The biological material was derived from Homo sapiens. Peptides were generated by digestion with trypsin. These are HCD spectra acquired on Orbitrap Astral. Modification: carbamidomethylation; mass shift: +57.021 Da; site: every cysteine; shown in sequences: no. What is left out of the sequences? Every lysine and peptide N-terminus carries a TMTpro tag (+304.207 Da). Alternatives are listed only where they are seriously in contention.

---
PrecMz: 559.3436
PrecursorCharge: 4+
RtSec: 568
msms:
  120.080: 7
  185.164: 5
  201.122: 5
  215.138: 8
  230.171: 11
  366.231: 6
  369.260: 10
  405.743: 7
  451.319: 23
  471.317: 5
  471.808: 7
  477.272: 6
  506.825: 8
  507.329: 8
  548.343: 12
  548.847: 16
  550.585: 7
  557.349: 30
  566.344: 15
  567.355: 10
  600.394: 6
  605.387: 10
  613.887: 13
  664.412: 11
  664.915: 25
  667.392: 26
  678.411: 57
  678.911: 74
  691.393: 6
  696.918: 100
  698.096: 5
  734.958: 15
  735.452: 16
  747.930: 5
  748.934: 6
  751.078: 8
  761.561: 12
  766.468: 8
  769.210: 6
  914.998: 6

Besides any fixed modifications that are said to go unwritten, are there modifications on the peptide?
No, none to report.

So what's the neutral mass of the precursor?
2233.345 Da [(m/z − 1.00728) × 4].

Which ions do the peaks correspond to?
451.319 y1, 566.344 y2, 667.392 y3, 766.468 y4, 369.260 b1²⁺, 506.825 b4²⁺, 557.349 b5²⁺, 613.887 b6²⁺, 678.411 b7²⁺, 734.958 b8²⁺, 548.343 y2-H2O, 120.080 imm. F, 507.329 b4²⁺ M+1, 678.911 b7²⁺ M+1

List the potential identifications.
1. KFGATLEIVTDK - very strong

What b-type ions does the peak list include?
b1, b4, b5, b6, b7 and b8.

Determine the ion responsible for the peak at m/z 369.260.
The peak at m/z 369.260 belongs to b1²⁺, i.e. the first residue (K), charge 2+.

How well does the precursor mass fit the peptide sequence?
The error is -2.3 ppm relative to the theoretical m/z of 559.3449.